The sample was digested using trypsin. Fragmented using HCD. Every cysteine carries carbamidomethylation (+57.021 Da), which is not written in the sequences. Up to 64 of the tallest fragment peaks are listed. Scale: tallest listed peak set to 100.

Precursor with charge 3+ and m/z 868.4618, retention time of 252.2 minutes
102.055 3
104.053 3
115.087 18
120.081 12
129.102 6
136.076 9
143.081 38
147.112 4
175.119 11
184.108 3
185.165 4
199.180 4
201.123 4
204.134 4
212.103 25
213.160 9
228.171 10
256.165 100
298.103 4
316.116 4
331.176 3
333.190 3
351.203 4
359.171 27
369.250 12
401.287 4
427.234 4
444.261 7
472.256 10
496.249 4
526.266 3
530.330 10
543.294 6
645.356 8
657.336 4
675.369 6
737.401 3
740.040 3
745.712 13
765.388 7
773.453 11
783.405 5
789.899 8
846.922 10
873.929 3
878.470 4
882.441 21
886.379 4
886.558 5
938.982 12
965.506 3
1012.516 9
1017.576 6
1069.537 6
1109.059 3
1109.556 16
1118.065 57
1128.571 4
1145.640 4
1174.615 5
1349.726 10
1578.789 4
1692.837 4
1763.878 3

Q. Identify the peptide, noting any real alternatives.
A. (+43.01)-VILPNFLANGGDGFQMIKDELLR
Est. probability: 99%
Other possibilities: none

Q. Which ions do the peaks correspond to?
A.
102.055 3 imm. E
104.053 3 imm. M
115.087 18 a1
120.081 12 imm. F
129.102 6 unassigned
136.076 9 unassigned
143.081 38 b1
147.112 4 unassigned
175.119 11 y1
184.108 3 int PN-CO
185.165 4 unassigned
199.180 4 unassigned
201.123 4 unassigned
204.134 4 unassigned
212.103 25 int PN
213.160 9 unassigned
228.171 10 a2
256.165 100 b2
298.103 4 unassigned
316.116 4 unassigned
331.176 3 unassigned
333.190 3 unassigned
351.203 4 unassigned
359.171 27 int PNF
369.250 12 b3
401.287 4 y3
427.234 4 unassigned
444.261 7 unassigned
472.256 10 int LPNF
496.249 4 unassigned
526.266 3 unassigned
530.330 10 y4
543.294 6 int PNFLA
645.356 8 y5
657.336 4 int PNFLAN
675.369 6 y11++
737.401 3 unassigned
740.040 3 unassigned
745.712 13 y20+++
765.388 7 unassigned
773.453 11 y6
783.405 5 y21+++
789.899 8 y14++
846.922 10 y15++
873.929 3 y16-NH3++
878.470 4 unassigned
882.441 21 y16++
886.379 4 unassigned
886.558 5 unassigned
938.982 12 y17++
965.506 3 unassigned
1012.516 9 y18++
1017.576 6 y8
1069.537 6 y19++
1109.059 3 y20-H2O++
1109.556 16 y20-NH3++
1118.065 57 y20++
1128.571 4 unassigned
1145.640 4 y9
1174.615 5 y21++
1349.726 10 y11
1578.789 4 y14
1692.837 4 y15
1763.878 3 y16